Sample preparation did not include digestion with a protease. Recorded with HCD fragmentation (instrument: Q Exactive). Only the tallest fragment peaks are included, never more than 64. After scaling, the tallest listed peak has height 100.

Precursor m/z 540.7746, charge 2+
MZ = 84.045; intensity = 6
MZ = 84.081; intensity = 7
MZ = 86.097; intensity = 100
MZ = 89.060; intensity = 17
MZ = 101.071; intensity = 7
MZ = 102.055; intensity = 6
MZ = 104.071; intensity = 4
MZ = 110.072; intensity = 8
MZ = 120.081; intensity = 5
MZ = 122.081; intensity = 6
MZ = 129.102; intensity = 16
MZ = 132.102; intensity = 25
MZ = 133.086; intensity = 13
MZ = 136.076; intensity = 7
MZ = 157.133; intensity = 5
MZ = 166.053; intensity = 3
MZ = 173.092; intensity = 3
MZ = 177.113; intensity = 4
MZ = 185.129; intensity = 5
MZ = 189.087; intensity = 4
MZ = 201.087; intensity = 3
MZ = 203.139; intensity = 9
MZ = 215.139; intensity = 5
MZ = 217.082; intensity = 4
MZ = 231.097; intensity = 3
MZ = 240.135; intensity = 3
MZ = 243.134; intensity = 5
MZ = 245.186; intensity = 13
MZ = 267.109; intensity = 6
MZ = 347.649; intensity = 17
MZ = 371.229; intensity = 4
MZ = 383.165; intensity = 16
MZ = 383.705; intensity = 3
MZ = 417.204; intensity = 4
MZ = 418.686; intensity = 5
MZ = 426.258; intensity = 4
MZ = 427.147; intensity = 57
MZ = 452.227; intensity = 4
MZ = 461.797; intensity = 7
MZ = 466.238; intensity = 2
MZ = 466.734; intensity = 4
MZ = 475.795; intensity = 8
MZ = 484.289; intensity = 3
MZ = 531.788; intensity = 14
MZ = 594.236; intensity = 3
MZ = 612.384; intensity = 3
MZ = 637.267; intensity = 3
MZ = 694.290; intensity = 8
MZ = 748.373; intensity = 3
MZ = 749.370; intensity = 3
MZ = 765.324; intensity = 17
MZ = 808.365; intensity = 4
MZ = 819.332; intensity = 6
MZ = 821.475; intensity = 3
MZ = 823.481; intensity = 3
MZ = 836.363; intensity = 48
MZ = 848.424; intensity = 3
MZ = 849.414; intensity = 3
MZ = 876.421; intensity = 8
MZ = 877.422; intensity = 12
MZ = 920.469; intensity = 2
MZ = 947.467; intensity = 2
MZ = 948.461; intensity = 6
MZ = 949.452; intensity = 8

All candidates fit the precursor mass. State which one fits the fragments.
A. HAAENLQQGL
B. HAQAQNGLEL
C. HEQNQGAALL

Option C, HEQNQGAALL.

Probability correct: 0.99
Fragment matches: y1 at 132.102, y2 at 245.186, b2 at 267.109, b5 at 637.267, b6 at 694.290, b6^2+ at 347.649, b7 at 765.324, b7^2+ at 383.165, b8 at 836.363, b8^2+ at 418.686, b9 at 949.452, b8-17 at 819.332, a8 at 808.365, internal AL-28 at 157.133, internal AL at 185.129, imm E-18 at 84.045, imm L/I at 86.097, imm Q at 101.071, imm E at 102.055, imm H at 110.072